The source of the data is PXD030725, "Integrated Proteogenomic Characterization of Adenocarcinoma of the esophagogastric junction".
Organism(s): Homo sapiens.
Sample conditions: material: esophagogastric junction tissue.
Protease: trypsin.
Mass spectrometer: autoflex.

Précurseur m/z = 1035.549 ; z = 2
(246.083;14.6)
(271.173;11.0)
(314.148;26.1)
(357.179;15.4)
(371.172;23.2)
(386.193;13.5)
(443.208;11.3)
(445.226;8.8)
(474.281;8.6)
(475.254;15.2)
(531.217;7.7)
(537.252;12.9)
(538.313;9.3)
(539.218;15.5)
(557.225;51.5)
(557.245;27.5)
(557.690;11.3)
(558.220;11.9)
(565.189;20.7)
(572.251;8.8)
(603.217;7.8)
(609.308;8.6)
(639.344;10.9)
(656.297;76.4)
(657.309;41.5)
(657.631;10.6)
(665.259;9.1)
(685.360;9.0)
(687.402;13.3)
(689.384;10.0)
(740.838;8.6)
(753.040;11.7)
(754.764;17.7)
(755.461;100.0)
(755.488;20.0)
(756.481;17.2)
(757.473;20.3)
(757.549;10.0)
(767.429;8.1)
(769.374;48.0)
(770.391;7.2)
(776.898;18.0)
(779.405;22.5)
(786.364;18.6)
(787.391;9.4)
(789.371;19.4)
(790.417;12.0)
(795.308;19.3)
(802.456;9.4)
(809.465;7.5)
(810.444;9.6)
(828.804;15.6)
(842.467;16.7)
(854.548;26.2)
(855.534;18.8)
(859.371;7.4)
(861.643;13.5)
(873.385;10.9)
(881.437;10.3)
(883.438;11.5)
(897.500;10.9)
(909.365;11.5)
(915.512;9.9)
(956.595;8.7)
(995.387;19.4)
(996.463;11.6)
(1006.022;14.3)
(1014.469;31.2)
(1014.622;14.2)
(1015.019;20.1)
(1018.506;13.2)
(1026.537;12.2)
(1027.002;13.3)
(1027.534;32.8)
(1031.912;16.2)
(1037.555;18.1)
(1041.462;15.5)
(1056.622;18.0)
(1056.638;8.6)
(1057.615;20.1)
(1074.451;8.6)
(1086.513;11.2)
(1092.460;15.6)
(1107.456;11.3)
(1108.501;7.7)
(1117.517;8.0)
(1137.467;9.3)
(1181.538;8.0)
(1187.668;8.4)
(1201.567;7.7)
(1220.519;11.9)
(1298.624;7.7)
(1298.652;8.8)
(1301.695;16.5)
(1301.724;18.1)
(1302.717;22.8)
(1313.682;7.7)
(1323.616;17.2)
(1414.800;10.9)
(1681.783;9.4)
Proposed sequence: (+26.02)-TWGADVINMTTVPEVVLAK
Certainty: strong, 90%
Share of listed intensity explained: 31% | Cleavages seen: 9 of 18 | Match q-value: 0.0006 | Taxon: Homo sapiens | Stretches of unproven order: T1-W2, A4-D5, P13-K19
Fragment ions:
755.46 → y(7)
656.30 → b(6)
769.37 → b(7)
1014.47 → b(9)
557.25 → b(5)
854.55 → y(8)
314.15 → b(2)
371.17 → b(3)
1302.72 → y(12) isotope
1301.72 → y(12)
1056.62 → y(10)
539.22 → b(5)-H2O
1026.54 → precursor-H2O++
996.46 → b(9)-H2O
883.44 → b(8)
1414.80 → y(13)
1187.67 → y(11)
1298.62 → b(12)-NH3